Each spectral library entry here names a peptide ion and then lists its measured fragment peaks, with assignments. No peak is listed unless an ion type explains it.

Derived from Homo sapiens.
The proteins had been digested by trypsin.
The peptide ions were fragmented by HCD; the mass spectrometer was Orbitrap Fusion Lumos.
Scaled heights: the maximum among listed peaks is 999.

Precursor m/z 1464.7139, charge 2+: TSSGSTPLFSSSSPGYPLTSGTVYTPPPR
183.149 91 PL-CO internal
211.144 126 PL internal
272.173 59 y2
358.214 95 PLF internal
369.225 72 y3
449.252 86 y4-NH3
466.277 953 y4
503.211 77 b6-H2O
567.325 200 y5
713.353 56 b8-H2O
730.389 184 y6
860.406 87 b9-H2O
987.528 117 y9
1074.562 169 y10
1175.604 178 y11
1298.657 70 y25++
1385.742 999 y13
1548.809 82 y14
1605.831 62 y15
1702.890 819 y16
1789.932 155 y17
1876.959 113 y18
1963.964 121 y19
2051.005 165 y20
2198.076 55 y21
Conf.: near certain